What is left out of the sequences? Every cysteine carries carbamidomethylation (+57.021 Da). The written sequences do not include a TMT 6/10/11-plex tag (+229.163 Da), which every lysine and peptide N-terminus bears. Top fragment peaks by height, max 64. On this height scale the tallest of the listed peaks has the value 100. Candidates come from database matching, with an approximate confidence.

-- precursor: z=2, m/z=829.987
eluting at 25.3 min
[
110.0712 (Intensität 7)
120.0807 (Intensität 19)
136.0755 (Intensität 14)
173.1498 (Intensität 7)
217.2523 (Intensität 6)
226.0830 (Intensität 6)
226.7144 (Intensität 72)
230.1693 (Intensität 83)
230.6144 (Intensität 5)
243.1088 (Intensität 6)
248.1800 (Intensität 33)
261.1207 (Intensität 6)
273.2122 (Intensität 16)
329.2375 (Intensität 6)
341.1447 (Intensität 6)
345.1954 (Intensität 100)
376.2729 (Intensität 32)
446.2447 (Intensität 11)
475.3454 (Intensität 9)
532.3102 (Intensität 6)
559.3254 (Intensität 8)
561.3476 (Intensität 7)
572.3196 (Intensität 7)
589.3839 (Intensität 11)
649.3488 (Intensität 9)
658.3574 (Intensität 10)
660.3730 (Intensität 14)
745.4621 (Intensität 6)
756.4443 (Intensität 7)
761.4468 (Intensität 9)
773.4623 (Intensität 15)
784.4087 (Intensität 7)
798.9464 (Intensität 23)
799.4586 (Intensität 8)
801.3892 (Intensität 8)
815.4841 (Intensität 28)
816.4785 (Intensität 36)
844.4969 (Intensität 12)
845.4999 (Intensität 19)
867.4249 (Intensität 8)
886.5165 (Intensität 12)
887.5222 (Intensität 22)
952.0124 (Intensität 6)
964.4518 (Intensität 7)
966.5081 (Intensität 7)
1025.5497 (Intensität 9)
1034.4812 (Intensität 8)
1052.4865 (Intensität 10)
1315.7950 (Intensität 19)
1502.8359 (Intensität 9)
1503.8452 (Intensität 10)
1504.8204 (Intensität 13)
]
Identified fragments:
376.2729  y1
475.3454  y2
589.3839  y3
815.4841  y5
886.5165  y6
345.1954  b1
446.2447  b2
559.3254  b3
660.3730  b4
773.4623  b5
844.4969  b6
756.4443  b5-NH3
745.4621  a5
341.1447  int PEN
230.1693  whole tag
Rank 1: N(deam)TITIAPENVK
Match probability: 99%
Not ruled out: none
PTMs: deamidation on N1
Elemental formula: C68[13C]8H129N15[15N]2O23
Matched intensity: 43%
Bonds covered: 9 of 10
Measured neutral mass: 1657.959 Da

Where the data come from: The sample was prepared from Arabidopsis thaliana. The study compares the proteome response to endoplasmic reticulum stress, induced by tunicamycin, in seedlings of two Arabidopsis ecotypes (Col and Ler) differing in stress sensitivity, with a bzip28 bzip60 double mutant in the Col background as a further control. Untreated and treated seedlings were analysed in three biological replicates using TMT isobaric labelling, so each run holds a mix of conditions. Experimental condition: material: whole seedlings. enzyme=trypsin. Setup: Q Exactive, HCD.